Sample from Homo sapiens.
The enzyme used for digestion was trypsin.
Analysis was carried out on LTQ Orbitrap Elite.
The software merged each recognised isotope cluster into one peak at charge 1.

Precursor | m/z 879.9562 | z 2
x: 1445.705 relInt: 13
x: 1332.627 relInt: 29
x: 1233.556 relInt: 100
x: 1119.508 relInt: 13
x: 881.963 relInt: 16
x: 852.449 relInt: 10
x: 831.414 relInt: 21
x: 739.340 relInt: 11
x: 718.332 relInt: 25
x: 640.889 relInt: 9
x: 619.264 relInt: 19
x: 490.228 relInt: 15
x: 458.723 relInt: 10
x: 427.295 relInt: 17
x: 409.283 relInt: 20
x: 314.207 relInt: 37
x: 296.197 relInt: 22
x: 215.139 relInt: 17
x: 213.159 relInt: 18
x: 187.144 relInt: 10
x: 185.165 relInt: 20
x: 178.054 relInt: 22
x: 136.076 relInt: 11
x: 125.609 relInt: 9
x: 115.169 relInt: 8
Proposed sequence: LVTLVNC[+57.0215]QLVEEEGR (99%)
Calculated monoisotopic mass: 1757.8982 Da
Matched intensity: 79%
From protein: Roquin-2 (RC3H2, Q9HBD1)
Residues: 134-148
Protein's organism: Homo sapiens
Stretches of unproven order: L1-V2, C7-Q8, E12-R15
Peaks accounted for: 185.165 [a2]; 187.144 [TL-CO internal]; 213.159 [b2]; 215.139 [TL internal]; 296.197 [b3-H2O]; 314.207 [b3]; 409.283 [b4-H2O]; 427.295 [b4]; 490.228 [y4]; 619.264 [y5]; 718.332 [y6]; 831.414 [y7]; 1119.508 [y9]; 1233.556 [y10]; 1332.627 [y11]; 1445.705 [y12]